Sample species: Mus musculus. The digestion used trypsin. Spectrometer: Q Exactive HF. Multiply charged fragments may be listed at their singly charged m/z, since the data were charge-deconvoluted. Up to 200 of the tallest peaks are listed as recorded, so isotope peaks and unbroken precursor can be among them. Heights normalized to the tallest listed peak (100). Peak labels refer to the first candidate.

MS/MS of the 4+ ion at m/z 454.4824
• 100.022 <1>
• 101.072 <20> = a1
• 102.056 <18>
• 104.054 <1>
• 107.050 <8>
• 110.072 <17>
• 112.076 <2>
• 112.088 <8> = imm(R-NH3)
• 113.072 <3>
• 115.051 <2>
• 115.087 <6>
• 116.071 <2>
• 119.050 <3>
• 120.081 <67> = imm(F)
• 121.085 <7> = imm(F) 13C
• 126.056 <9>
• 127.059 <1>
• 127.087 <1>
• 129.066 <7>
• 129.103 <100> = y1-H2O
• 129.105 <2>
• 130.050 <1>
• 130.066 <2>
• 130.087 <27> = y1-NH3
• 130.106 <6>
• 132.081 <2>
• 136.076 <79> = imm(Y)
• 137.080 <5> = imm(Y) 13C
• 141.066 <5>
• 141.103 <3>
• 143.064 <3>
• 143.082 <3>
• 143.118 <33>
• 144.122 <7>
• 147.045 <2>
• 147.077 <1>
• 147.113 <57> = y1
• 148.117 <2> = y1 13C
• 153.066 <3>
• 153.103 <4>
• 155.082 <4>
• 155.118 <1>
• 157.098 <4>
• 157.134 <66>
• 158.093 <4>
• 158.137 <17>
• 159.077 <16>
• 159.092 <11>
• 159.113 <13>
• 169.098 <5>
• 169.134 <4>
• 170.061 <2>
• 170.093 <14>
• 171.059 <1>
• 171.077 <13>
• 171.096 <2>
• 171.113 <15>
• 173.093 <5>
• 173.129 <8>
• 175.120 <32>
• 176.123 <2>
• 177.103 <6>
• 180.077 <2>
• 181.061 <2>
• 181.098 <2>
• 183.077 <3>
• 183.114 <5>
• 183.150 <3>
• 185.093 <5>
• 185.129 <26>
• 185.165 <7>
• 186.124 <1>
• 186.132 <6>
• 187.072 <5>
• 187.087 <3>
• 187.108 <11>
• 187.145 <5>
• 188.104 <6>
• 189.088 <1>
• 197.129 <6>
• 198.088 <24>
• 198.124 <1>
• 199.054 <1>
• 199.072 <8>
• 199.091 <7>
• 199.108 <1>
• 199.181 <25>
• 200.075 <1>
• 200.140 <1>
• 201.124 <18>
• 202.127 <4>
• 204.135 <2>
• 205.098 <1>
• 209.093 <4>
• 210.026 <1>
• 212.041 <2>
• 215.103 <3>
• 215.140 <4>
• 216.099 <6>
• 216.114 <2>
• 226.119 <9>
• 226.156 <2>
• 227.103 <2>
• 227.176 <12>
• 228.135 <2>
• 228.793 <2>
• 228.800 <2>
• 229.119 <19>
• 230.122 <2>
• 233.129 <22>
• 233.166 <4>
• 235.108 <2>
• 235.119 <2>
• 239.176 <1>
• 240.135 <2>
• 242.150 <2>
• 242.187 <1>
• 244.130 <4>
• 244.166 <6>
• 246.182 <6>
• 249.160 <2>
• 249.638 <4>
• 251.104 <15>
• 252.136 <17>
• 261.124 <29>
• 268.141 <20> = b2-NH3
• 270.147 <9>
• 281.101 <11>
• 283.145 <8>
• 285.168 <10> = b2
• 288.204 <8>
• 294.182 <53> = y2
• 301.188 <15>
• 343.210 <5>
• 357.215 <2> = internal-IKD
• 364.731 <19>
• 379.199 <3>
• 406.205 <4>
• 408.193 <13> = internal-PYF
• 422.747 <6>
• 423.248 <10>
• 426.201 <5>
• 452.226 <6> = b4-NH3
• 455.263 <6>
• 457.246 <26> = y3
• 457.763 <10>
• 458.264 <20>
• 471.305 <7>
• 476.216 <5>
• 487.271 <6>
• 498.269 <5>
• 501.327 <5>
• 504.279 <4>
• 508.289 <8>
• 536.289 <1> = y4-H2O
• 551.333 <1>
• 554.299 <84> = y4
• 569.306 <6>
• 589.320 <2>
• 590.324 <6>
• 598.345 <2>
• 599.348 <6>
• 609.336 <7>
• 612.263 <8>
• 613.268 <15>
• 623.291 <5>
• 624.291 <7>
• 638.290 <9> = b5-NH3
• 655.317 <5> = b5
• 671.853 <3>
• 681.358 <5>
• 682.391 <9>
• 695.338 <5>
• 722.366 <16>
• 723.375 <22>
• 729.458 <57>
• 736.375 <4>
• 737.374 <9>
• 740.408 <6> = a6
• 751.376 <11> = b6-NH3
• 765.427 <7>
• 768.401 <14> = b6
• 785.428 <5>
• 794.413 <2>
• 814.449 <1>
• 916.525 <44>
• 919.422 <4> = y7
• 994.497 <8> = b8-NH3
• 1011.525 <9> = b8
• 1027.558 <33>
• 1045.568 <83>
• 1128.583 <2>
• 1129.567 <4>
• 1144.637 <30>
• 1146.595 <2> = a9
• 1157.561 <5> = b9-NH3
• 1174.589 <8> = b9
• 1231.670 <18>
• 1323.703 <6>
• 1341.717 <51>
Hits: {"QRPSE[Carbamidomethyl]IKDYSPYFK": "75%"}